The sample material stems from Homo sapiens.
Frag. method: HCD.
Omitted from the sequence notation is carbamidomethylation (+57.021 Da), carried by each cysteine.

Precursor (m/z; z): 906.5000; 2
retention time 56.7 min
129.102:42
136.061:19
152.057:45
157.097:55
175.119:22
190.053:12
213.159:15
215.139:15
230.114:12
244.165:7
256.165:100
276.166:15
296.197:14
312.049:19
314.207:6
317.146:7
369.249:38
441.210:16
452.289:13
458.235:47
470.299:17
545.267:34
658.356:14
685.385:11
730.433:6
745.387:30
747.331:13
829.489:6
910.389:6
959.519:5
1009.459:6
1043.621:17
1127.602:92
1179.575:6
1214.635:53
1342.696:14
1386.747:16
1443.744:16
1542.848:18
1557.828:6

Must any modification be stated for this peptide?
Yes, this peptide has carbamylation on the N-terminus.

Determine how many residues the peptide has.
17 residues.

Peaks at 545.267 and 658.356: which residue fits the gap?
For a gap of 113.089, the match is leucine or isoleucine (L/I), with residue mass 113.084.

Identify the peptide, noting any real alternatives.
[Carbamyl]-IVLTQSPATLSLSPGER - 0.99

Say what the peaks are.
ion	m/z
y1	175.119
y4	458.235
y5	545.267
y6	658.356
y7	745.387
y9	959.519
y11	1127.602
y12	1214.635
y13	1342.696
y14	1443.744
b1	157.097
b2	256.165
b3	369.249
b4	470.299
b6	685.385
y4-NH3	441.210
b4-H2O	452.289
a1	129.102
int. VL	213.159
int. LT	215.139
int. TQ	230.114
int. VLT-H2O	296.197
int. VLT	314.207
int. TQS	317.146